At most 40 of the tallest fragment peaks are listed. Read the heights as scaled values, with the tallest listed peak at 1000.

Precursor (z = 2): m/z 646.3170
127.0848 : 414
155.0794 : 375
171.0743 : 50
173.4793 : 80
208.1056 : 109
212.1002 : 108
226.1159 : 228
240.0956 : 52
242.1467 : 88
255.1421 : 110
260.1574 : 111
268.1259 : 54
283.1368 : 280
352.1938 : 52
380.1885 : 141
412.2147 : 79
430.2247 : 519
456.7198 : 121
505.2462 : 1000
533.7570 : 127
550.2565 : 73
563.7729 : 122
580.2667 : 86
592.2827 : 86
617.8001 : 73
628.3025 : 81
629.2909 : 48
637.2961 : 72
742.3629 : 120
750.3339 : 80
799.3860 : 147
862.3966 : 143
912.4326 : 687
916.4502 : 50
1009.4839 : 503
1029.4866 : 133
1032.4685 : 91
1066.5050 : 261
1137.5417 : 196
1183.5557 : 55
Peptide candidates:
* GPAGPP(ox)GPSGAP(ox)GP(ox)K, probability 75%
Observed mass: 1290.619 Da
Explained peaks: a2 127.0848; b2 155.0794; P(ox)G internal 171.0743; b3-H2O 208.1056; b3 226.1159; y2-H2O 242.1467; a4 255.1421; y2 260.1574; GPP(ox) internal 268.1259; b4 283.1368; a5 352.1938; b5 380.1885; y4-H2O 412.2147; y4 430.2247; y10++ 456.7198; y11++ 505.2462; y12++ 533.7570; b7 550.2565; y14++ 617.8001; y8 742.3629; y9 799.3860; b11 862.3966; y10 912.4326; y11 1009.4839; b13 1032.4685; y12 1066.5050; y13 1137.5417

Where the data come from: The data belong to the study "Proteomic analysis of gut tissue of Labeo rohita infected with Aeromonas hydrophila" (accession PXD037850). The sample was prepared from Labeo rohita. Recorded for this sample: material: intestine tissue; treatment: vehicle (PBS injection); time: 48 hours post infection. For digestion, trypsin was used. Measured on Orbitrap Fusion (HCD).